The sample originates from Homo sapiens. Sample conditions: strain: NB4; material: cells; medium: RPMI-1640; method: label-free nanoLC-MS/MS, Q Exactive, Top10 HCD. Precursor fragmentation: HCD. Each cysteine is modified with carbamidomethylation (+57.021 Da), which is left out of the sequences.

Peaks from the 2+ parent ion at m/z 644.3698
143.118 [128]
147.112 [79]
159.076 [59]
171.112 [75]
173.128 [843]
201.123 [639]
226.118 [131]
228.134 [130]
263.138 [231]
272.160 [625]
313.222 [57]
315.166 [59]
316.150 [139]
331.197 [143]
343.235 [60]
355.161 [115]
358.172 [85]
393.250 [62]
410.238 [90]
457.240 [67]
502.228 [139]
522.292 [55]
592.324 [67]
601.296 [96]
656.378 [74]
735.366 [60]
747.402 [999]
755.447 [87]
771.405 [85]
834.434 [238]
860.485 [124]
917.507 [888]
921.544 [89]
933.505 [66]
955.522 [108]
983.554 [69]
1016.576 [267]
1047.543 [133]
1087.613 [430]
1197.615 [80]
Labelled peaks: 147.112 y1, 393.250 y3, 522.292 y4, 747.402 y6, 860.485 y7, 917.507 y8, 1016.576 y9, 1087.613 y10, 201.123 b2, 272.160 b3, 410.238 b5-H2O, 173.128 a2, 143.118 int AV-CO, 171.112 int AV, 226.118 int PQ, 228.134 int AVG, 355.161 int PQE, 502.228 int PQEF, 601.296 int PQEFV
Best hit: SIAVGLPQEFVK - almost certain, 99%
Modifications: none
Molecular formula: C60H98N14O17
Theoretical neutral mass: 1286.7234 Da
Share of listed intensity explained: 74%
Cleavages seen: 8 of 11
Protein match: Zinc finger E-box-binding homeobox 2 (ZEB2, O60315)
Species: Homo sapiens
Order taken from the database: S1-I2, P7-Q8, F10-V11